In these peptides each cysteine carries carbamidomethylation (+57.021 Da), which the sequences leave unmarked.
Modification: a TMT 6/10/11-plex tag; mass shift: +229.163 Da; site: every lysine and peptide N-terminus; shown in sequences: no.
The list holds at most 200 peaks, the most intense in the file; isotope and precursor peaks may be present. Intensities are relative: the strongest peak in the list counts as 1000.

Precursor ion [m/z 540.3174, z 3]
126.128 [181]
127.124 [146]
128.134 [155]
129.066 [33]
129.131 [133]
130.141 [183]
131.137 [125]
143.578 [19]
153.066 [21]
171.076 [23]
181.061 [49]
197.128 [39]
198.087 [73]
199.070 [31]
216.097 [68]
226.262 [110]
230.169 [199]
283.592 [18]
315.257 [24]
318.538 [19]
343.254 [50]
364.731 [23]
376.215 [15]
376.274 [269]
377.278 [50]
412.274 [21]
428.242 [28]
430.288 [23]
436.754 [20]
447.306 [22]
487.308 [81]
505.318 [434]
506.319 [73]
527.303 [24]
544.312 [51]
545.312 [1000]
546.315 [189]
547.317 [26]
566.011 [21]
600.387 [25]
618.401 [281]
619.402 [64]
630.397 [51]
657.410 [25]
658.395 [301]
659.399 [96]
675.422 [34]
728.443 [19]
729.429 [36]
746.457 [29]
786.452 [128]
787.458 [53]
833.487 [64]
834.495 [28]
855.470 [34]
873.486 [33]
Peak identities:
y1 +K	376.274
y2 +E	505.318
y3 +L	618.401
y4 +Q	746.457
y5 +S	833.487
b1 +I	343.254
b2 +S	430.288
b3 +D	545.312
b4 +I	658.395
b5 +Q	786.452
b6 +S	873.486
y2-H2O	487.308
y3-H2O	600.387
y4-H2O	728.443
y4-NH3	729.429
y4-H2O++	364.731
b2-H2O	412.274
b3-H2O	527.303
b6-H2O	855.470
a1	315.257
a4	630.397
int(QS-H2O)	198.087
int(QS)	216.097
intact tag	230.169
reporter	126.128
reporter	127.124
reporter	128.134
reporter	129.131
reporter	130.141
reporter	131.137
y1 13C	377.278
y2 13C	506.319
b3 13C	546.315
b3 13C2	547.317
y3 13C	619.402
b4 13C	659.399
b5 13C	787.458
y5 13C	834.495
Proposed sequence: ISDIQSQLEK (99%)
Modified residues: only the fixed ones
Molecular formula: C65[13C]8H125N15[15N]2O23
Precursor error: -2.4 ppm
Backbone bonds with an ion: 9 of 9
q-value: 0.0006
Source protein: ATP-dependent RNA helicase DDX18 (DDX18, Q9NVP1)
Position in protein: 558-567
Precursor neutral mass: 1617.930 Da

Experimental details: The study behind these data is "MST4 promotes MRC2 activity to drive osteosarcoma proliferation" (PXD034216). Organism(s): Homo sapiens. Conditions of this sample: strain: SaOS-2; material: osteosarcoma cells; tmt mix: MST4 overexpression and empty vector control, three replicates each. The digesting enzyme was trypsin. Fragment spectra were generated by HCD and measured on Orbitrap Fusion.